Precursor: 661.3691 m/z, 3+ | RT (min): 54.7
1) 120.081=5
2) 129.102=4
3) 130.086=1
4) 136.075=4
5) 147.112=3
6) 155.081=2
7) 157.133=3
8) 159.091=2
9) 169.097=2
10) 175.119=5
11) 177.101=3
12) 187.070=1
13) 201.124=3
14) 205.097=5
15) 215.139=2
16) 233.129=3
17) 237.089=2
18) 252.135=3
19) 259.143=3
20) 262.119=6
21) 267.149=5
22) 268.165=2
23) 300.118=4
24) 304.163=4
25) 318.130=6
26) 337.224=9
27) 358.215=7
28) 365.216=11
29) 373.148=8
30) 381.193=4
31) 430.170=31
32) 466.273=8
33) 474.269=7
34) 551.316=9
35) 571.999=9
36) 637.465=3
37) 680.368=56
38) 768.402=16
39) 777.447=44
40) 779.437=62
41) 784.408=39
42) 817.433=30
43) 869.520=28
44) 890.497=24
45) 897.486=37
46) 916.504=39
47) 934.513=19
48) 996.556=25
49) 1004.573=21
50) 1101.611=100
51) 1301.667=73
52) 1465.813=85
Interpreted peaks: y1 (147.11) | y9 (1004.57) | y10 (1101.61) | y10²⁺ (551.32) | y14 (1465.81) | b2 (205.10) | b3 (304.16) | b8 (768.40) | y1-H2O (129.10) | y1-NH3 (130.09) | y8-NH3 (916.50) | a2 (177.10) | int. PPG (252.14) | int. PGI (268.17) | int. PPGI (365.22) | immonium F (120.08)
Putative peptide: FGVNVPPGIPATTLDEVKK - 90%
Formula: C91H148N22O27 | Cleavages seen: 7 of 18 | Neutral mass: 1981.085 Da | Residues the ladder does not order: F1-G2, N4-V5, P6-G8, A11-K18

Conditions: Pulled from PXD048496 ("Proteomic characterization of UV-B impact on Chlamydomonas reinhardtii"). Biological source: Chlamydomonas reinhardtii. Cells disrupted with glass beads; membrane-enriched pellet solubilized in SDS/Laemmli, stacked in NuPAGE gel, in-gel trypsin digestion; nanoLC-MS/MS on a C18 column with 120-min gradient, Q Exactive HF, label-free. Sample conditions: material: cells, membrane-enriched pellet; treatment: UV-B; time: 16 h; medium: High Salt Medium. The proteins underwent trypsin digestion. These spectra were measured on Q Exactive HF.